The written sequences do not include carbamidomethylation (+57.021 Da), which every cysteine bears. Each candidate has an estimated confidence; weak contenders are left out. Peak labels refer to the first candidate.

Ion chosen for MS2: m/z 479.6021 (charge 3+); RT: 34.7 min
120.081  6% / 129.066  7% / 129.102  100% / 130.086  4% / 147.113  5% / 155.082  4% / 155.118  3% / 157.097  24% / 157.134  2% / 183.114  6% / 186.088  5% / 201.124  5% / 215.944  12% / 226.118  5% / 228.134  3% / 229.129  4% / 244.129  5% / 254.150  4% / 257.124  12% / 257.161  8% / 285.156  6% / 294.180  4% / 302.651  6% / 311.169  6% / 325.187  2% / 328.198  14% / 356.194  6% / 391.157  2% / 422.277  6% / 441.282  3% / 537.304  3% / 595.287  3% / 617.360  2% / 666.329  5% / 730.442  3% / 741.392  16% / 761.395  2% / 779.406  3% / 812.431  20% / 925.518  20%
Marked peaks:
- 147.113: y(1) +K
- 294.180: y(2) +F
- 422.277: y(3) +K
- 537.304: y(4) +D
- 741.392: y(6) +GF
- 812.431: y(7) +A
- 925.518: y(8) +L
- 157.097: b(2) +GV
- 228.134: b(3) +A
- 285.156: b(4) +G
- 356.194: b(5) +A
- 130.086: y(1)-NH3
- 129.102: a(2)
- 257.161: a(4)
- 328.198: a(5)
- 129.066: AG internal
- 186.088: GAG internal
- 244.129: DK internal
- 257.124: AGAG internal
- 120.081: imm. F
Peptide call: GVAGAGVLAGFDKFK
Posterior probability: 99%
Modified residues: none
Formula: C67H105N17O18
Precursor mass error: +1.5 ppm
Bond coverage: 11 of 14
Protein: ADP/ATP translocase (A0A068Y8Z3)
Protein's organism: Echinococcus multilocularis
Observed mass: 1435.784 Da
Residues whose order the peaks leave open: G1-V2, G6-V7, G10-F11

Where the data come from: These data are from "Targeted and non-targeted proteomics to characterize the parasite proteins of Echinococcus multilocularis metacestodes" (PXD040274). The sample derives from Echinococcus multilocularis. Experimental condition: material: metacestode vesicle tissue; method: nanoLC C18, Q Exactive, data-dependent label-free. Enzyme used for proteolysis: trypsin. How were the ions fragmented? By HCD.